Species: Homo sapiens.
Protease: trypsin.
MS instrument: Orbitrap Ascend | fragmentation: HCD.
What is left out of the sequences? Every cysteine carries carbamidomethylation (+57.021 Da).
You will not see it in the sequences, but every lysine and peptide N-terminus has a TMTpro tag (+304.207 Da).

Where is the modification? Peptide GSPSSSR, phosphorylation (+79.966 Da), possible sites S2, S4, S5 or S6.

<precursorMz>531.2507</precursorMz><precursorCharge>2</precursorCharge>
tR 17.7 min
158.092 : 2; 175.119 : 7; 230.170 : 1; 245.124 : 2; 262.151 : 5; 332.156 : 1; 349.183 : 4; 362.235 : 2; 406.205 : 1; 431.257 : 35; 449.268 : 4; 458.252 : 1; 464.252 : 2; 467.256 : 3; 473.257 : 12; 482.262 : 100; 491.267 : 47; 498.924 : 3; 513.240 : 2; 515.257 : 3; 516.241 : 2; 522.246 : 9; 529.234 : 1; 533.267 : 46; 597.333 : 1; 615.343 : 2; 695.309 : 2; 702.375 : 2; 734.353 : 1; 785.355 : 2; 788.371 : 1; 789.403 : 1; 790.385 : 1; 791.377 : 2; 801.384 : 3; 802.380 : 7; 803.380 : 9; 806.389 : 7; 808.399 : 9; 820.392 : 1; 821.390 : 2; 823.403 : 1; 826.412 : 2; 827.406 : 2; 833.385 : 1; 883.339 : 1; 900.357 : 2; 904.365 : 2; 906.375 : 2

The evidence from b2 at 529.234 and y5 at 533.267 fits S2 and not S4. The ion evidence from y3 at 349.183, b2 at 529.234 and y5 at 533.267 matches a modified S2 and not a modification on S5. The evidence from y2 at 262.151, y3 at 349.183 and y5 at 533.267 fits S2 and not S6. Answer: S2 (GS(ph)PSSSR).

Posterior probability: 99%
Fragment matches:
precursor-H3PO4++ 482.262
y5 533.267
b2-H3PO4 431.257
precursor-H2O++ 522.246
y1 175.119
y2 262.151
y3 349.183
y5-H2O 515.257
y1-NH3 158.092
b4-H2O 695.309
y5-NH3 516.241
y2-NH3 245.124
b1 362.235
b4-H3PO4 615.343
b5-H3PO4 702.375
b6-H3PO4 789.403
b2 529.234
y3-NH3 332.156